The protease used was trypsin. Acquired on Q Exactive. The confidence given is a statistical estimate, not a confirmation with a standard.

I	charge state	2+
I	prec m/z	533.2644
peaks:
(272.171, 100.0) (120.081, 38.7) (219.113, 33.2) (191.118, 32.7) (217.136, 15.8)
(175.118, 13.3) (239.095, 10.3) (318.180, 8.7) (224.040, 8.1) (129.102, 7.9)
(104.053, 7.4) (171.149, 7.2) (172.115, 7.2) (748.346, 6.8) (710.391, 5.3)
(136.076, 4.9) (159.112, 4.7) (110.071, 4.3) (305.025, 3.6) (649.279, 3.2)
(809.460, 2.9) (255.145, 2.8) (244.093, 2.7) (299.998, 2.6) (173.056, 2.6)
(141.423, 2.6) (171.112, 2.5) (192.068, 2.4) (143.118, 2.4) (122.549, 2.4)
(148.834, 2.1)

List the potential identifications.
AFVVMMDPR, probability 99%

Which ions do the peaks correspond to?
104.05	imm M
120.08	imm F
175.12	y1
191.12	a2
219.11	b2
255.15	y2-17
272.17	y2
318.18	b3
649.28	y5
748.35	y6

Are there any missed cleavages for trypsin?
Missed sites: 0.

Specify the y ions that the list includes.
y1, y2, y5 and y6.

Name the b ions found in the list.
b2 and b3.

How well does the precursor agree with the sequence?
The calculated value is m/z 533.2646, and the resulting error is -0.4 ppm.